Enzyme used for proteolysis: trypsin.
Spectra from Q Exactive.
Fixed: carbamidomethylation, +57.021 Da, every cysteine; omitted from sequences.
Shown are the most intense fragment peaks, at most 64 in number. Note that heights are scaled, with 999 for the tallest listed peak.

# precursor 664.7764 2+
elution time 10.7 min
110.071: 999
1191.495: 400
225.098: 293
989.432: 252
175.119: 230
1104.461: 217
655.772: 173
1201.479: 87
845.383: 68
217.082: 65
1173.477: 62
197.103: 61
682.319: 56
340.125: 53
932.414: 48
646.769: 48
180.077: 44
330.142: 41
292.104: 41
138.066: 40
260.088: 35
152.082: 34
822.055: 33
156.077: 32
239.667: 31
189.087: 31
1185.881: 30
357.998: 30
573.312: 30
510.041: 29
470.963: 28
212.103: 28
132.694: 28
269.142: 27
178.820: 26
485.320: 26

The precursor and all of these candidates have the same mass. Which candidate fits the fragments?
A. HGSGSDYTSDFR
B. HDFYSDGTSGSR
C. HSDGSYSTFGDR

Option: C; peptide: HSDGSYSTFGDR.

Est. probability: 99%
Peaks accounted for:
immonium H: 110.071
y11: 1191.495
b2: 225.098
y9: 989.432
y1: 175.119
y10: 1104.461
parent-H2O²⁺: 655.772
y7: 845.383
y11-H2O: 1173.477
a2: 197.103
y6: 682.319
b3: 340.125
y8: 932.414
y3-NH3: 330.142
int. SDG: 260.088
int. ST: 189.087